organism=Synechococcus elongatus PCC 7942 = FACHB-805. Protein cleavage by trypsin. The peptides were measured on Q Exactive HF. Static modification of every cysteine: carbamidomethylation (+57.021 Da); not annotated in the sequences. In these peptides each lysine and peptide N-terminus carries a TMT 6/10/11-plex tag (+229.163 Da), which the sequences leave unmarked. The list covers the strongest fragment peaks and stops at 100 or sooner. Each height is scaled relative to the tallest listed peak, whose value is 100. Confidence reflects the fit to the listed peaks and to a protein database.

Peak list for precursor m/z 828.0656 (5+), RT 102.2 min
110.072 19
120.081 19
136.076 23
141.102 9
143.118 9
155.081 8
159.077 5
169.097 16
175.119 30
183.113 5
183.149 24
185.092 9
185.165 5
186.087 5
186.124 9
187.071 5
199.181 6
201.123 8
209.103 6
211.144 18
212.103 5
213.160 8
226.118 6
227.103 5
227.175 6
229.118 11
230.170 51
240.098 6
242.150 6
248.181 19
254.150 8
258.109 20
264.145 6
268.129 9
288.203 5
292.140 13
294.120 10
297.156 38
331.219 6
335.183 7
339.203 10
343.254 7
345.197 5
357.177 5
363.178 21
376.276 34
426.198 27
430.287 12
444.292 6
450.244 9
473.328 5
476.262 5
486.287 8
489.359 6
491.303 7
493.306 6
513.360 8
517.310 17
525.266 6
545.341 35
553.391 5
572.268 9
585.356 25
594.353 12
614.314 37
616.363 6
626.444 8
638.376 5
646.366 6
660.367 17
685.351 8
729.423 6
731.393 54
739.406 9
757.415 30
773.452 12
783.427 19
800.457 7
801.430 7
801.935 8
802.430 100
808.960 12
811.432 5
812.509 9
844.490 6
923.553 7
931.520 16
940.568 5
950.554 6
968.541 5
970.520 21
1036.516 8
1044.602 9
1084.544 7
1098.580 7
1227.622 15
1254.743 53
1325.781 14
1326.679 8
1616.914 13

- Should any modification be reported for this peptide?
  None.

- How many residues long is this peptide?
  38 residues long.

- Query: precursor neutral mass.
  Neutral mass = 5 × (m/z − 1.00728) = 4135.292 Da.

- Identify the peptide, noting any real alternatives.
  TVWDAPAQEVILPSTTGQLGILPGHAPLLSALDTGVLR - 0.99

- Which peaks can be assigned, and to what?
  802.430 = b5 | 731.393 = b4 | 1254.743 = y12 | 230.170 = tag ion | 297.156 = internal PAQ | 545.341 = y5 | 175.119 = y1 | 426.198 = internal PAQE | 970.520 = b7 | 363.178 = internal PGHA | 110.072 = H immonium | 660.367 = y6 | 931.520 = y9 | 1227.622 = b9 | 1325.781 = y13 | 1616.914 = y16 | 292.140 = internal PGH | 773.452 = y7 | 430.287 = b2 | 808.960 = y16++ | 1044.602 = y10 | 572.268 = internal PSTTGQ | 1326.679 = b10 | 1098.580 = b8 | 950.554 = y19++ | 444.292 = y4 | 844.490 = y8 | 616.363 = b3 | 525.266 = internal PAQEV | 331.219 = b1 | 288.203 = y2 | 357.177 = internal QEV

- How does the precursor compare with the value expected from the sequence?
  Calculated m/z 828.0650 implies an error of +0.8 ppm.

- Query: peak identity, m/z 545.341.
  The ion y5 gives the peak at m/z 545.341; it corresponds to the last 5 residues (TGVLR), charge 1+.

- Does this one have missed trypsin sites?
  It has none.

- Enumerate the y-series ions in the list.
  y1, y2, y4, y5, y6, y7, y8, y9, y10, y12, y13, y16 and y19.